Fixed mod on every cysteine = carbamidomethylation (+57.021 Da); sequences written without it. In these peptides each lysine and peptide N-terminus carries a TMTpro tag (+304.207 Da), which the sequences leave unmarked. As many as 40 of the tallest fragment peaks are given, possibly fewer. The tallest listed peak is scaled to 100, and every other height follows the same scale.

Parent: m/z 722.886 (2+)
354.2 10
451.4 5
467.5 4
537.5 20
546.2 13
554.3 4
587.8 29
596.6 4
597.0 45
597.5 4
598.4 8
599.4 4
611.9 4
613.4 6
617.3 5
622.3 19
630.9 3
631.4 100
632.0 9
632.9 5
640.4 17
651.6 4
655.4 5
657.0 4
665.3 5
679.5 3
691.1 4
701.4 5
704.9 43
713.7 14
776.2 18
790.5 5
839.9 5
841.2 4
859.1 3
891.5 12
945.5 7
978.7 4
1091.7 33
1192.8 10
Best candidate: GIEWTSLTSF, very strong
Modifications: only the fixed ones; Chemical formula: C61[13C]7H102N12[15N]2O20; Calculated mass: 1443.7570 Da; Intensity explained: 18%; Bonds covered: 4 of 9; Protein's organism: Mus musculus; Measured neutral mass: 1443.757 Da
Assigned peaks: 354.2 y3 | 554.3 y5 | 655.4 y6 | 713.7 precursor-H2O 2+ | 790.5 b4 | 891.5 b5 | 1091.7 b7 | 1192.8 b8

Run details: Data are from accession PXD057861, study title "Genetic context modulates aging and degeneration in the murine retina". The sample was obtained from Mus musculus. Sample details: material: retina; mixed conditions: nine mouse strains at 4, 12 and 18 months, both sexes, plus pooled carrier channel. Protease for the digest: trypsin. Spectra from Orbitrap Eclipse, fragmentation method CID. MS2 resolution: low (0.5 m/z tolerance).